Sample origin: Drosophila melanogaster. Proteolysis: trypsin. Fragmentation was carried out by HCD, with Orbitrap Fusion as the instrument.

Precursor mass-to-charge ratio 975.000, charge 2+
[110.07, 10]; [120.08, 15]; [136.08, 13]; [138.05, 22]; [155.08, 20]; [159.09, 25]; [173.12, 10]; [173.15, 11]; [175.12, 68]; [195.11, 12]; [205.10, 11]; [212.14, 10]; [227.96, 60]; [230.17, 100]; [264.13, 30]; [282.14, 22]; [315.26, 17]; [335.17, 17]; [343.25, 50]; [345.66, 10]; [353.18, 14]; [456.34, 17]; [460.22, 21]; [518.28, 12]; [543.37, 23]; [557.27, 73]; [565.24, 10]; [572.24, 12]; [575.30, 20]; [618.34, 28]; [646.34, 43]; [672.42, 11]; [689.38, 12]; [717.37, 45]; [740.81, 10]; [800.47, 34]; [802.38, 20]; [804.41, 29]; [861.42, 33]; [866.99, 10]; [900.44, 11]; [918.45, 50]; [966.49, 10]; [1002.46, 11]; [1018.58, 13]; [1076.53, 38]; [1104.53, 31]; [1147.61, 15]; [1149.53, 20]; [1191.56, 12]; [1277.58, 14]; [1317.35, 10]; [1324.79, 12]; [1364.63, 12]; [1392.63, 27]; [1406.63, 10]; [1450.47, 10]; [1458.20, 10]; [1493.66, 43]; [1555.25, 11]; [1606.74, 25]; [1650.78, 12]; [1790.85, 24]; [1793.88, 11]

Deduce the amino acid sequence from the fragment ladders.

The precursor's neutral mass is 1947.985 Da, given m/z 975.000 and charge 2+.

Reading from the C-terminal end, the y series starts at water plus a proton (19.018):
y1 175.12: +156.10 = R
y? 802.38: +627.26 = a stretch of undetermined residues
y? 1002.46: +200.08 = possibly A + E (order not shown)
y? 1149.53: +147.07 = F
y? 1277.58: +128.05 = Q
y? 1406.63: +129.05 = E
y? 1493.66: +87.03 = S
y? 1606.74: +113.08 = L/I
Whole peptide (MH+) minus the last y ion: 342.25 = L/I with the terminal +229.16

b series (read from the N-terminus; start 1.007, a proton):
b1 343.25: +342.24 = L/I with the terminal +229.16
b2 456.34: +113.09 = L/I
b3 543.37: +87.03 = S
b4 672.42: +129.05 = E
b5 800.47: +128.05 = Q
b7 1018.58: +218.11 = possibly A + F (order not shown)
b8 1147.61: +129.03 = E

Between the cleavages of b 1018.58 and y 1002.46, by the precursor mass: 71.04 = A

That gives (tmt)-LLSEQFAE{627.26}R; these steps do not settle the rest. L stands for leucine or isoleucine, which have the same mass.

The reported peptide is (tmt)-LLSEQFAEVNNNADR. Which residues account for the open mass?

627.26 Da is VNNNAD, whose residues add up to 627.261.
Whole peptide: calculated 1947.985 Da, measured 1947.985.

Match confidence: very high
Interpreted peaks:
F immonium	120.08
y1	175.12
whole tag	230.17
a1	315.26
b1	343.25
b2	456.34
b3	543.37
y5-NH3	572.24
b4	672.42
b5	800.47
y7	802.38
precursor-NH3++	966.49
y9	1002.46
b7	1018.58
b8	1147.61
y10	1149.53
y11	1277.58
y12	1406.63
y13	1493.66
y14	1606.74